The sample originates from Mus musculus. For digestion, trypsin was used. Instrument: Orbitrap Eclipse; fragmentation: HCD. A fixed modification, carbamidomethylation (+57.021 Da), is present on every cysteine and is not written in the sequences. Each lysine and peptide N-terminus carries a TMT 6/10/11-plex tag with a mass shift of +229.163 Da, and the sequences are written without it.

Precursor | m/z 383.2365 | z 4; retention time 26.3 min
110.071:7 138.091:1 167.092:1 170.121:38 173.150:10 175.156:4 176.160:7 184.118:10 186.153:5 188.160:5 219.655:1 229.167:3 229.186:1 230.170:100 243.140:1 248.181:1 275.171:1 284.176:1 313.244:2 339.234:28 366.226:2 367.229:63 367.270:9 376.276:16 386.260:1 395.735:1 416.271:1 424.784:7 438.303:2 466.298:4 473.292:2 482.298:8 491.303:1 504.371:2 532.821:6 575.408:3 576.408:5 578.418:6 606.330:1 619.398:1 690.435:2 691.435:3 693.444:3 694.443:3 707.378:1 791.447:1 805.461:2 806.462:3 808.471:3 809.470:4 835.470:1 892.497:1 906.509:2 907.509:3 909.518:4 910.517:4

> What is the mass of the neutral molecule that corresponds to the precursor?
Using (m/z − 1.00728) × 4, the mass is 1528.917 Da.

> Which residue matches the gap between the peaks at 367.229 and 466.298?
The interval measures 99.069 and matches valine (V), residue mass 99.068.

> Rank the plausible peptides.
HVTDDKK
ID confidence: confident, 99%
Alternative assignments: n/a

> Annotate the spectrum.
H immonium at 110.071 | b1^2+ at 184.118 | whole tag at 230.170 | b3-18^2+ at 275.171 | b3^2+ at 284.176 | a1 at 339.234 | b1 at 367.229 | y2^2+ at 367.270 | y1 at 376.276 | y3-17^2+ at 416.271 | y3^2+ at 424.784 | a2 at 438.303 | b2 at 466.298 | y4-18^2+ at 473.292 | y4^2+ at 482.298 | y5^2+ at 532.821

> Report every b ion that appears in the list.
b1, b2 and b3.